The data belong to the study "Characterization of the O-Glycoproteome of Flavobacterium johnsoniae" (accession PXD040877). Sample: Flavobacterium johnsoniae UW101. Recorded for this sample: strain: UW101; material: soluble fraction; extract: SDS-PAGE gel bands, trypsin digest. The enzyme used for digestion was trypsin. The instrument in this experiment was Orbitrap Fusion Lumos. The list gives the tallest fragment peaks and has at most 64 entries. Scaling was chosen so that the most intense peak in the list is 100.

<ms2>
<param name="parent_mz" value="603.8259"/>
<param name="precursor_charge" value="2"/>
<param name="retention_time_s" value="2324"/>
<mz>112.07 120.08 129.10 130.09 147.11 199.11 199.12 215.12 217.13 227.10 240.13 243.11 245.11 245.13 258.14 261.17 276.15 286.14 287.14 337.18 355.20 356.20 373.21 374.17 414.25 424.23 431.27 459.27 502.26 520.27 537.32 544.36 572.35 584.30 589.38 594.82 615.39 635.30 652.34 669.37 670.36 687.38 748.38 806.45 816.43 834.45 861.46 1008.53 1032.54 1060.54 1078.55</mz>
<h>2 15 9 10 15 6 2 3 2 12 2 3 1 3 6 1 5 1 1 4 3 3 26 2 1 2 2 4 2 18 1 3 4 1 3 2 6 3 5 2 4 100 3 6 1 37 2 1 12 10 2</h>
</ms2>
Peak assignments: {"y1 +K": 147.11, "y2 +E": 276.15, "y3 +P": 373.21, "y4 +F": 520.27, "y5 +D": 635.30, "y6 +I": 748.38, "y7 +L": 861.46, "y8 +F": 1008.53, "b1 +[Acetyl]-R": 199.12, "b3 +FL": 459.27, "b4 +I": 572.35, "b5 +D": 687.38, "b6 +F": 834.45, "b8 +PE": 1060.54, "y1-H2O": 129.10, "y1-NH3": 130.09, "y2-H2O": 258.14, "y3-H2O": 355.20, "y4-H2O": 502.26, "b5-H2O": 669.37, "b5-NH3": 670.36, "b6-H2O": 816.43, "a3": 431.27, "a4": 544.36, "a6": 806.45, "a8": 1032.54, "p-H2O++": 594.82, "internal PE-CO": 199.11, "internal FP-CO": 217.13, "internal PE": 227.10, "internal FP": 245.13, "internal FPE": 374.17, "imm F": 120.08}
Top hit: [Acetyl]-RFLIDFPEK
Confidence in the match: fairly high, 85%
Close rivals: anything else (very low, 15%)
Calculated mass: 1205.6445 Da
Bond coverage: 8 of 8
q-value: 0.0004
Protein match: Fused isobutyryl-CoA mutase (icmF, A5FHG1)
Residues: 219-227
Protein's organism: Flavobacterium johnsoniae
Measured neutral mass: 1205.637 Da